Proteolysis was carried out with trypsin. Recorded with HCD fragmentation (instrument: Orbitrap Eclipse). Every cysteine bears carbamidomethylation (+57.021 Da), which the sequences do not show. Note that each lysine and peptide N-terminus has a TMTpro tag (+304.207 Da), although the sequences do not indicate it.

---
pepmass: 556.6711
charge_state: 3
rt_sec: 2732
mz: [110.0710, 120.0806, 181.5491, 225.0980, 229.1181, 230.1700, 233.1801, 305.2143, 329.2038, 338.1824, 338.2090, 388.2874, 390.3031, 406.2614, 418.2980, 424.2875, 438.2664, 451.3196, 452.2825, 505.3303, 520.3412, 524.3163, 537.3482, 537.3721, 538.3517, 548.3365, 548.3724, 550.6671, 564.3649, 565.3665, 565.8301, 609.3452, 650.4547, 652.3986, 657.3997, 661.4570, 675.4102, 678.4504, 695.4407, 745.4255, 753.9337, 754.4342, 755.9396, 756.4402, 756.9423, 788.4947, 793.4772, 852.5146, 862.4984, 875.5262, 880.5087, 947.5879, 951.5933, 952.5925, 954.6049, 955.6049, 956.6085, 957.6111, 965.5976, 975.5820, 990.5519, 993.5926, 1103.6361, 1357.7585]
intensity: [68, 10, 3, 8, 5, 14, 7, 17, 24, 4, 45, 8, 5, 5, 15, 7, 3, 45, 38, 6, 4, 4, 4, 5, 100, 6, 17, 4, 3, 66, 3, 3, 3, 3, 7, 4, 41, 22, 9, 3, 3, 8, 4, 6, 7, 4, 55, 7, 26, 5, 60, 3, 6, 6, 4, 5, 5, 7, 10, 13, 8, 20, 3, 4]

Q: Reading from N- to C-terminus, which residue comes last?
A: It is lysine (K).

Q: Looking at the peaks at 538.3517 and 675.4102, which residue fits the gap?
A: Gap of 137.0585 observed, consistent with residue mass 137.0589 for histidine (H).

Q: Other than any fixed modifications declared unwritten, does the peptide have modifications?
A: No modification to report.

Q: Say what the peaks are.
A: 451.3196: y1 +K, 538.3517: y2 +S, 675.4102: y3 +H, 338.2090: y3^2, 788.4947: y4 +I, 875.5262: y5 +S, 438.2664: y5^2, 990.5519: y6 +D, 1103.6361: y7 +I, 452.2825: b1 +F, 565.3665: b2 +L, 678.4504: b3 +I, 793.4772: b4 +D, 880.5087: b5 +S, 993.5926: b6 +I, 565.8301: b7^2 +H, 609.3452: b8^2 +S, 520.3412: y2-18, 657.3997: y3-18, 329.2038: y3-18^2, 862.4984: b5-18, 975.5820: b6-18, 424.2875: a1, 537.3721: a2, 650.4547: a3, 852.5146: a5, 965.5976: a6, 550.6671: p-18^3, 225.0980: int(HS), 229.1181: int(ID), 338.1824: int(SIH), 110.0710: immonium H, 120.0806: immonium F, 305.2143: tag ion

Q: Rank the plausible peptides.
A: FLIDSIHSK (prob. 0.99)